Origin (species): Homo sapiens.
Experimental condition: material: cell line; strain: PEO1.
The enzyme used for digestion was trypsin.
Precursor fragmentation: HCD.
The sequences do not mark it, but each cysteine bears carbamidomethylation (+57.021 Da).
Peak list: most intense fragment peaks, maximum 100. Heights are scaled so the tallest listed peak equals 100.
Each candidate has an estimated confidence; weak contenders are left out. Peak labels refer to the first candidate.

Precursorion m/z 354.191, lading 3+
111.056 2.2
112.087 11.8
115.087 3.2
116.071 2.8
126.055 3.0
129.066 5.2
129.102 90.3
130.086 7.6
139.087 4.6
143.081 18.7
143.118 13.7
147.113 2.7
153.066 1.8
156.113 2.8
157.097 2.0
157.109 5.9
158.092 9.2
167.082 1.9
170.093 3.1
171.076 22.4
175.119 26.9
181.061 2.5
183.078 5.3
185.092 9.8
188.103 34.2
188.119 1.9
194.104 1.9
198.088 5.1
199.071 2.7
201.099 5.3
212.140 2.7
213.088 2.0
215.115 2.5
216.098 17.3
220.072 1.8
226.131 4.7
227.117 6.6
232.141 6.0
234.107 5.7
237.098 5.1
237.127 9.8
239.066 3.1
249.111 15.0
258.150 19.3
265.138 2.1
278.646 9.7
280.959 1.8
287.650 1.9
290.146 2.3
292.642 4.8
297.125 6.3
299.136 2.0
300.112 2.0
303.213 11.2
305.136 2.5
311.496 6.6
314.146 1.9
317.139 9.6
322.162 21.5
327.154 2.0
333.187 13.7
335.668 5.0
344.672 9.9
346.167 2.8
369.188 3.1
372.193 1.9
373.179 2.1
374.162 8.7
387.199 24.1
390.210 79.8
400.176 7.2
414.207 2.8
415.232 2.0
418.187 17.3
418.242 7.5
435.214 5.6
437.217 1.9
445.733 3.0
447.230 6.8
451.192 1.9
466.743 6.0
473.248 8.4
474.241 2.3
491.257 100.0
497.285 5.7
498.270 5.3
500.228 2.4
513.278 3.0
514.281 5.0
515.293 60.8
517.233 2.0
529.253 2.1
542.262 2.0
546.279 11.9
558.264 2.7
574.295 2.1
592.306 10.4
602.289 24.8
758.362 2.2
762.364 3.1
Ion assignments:
- 112.09: immonium R-NH3
- 157.11: y(1)-H2O
- 158.09: y(1)-NH3
- 175.12: y(1)
- 198.09: int GTG-H2O
- 215.12: y(2)-NH3
- 216.10: int GTG
- 226.13: b(3)-H2O++
- 232.14: y(2)
- 237.13: y(5)-H2O++
- 287.65: y(6)-H2O++
- 333.19: y(3)
- 344.67: y(7)-H2O++
- 373.18: y(4)-NH3
- 390.21: y(4)
- 435.21: b(8)-NH3++
- 473.25: y(5)-H2O
- 491.26: y(5)
- 574.30: y(6)-H2O
- 592.31: y(6)
Putative IDs:
1. [Acetyl]-RRNTTGTGR 98%
Modifications: acetylation on the N-terminus | Elemental formula: C40H73N19O15 | Calculated monoisotopic mass: 1059.5534 Da | Intensity explained: 34% | Backbone bonds with an ion: 6 of 8 | From protein: Large ribosomal subunit protein eL37 (RPL37, P61927) | Location: 55-63 | Organism: Homo sapiens
Likely interfering peptide: RCTKPDRK, charge 3, m/z 354.19; its peaks: y(1) 147.11, y(2) 303.21, b(2) 317.14, b(3) 418.19, y(3) 418.24, y(4) 515.29, b(4) 546.28, b(6) 758.36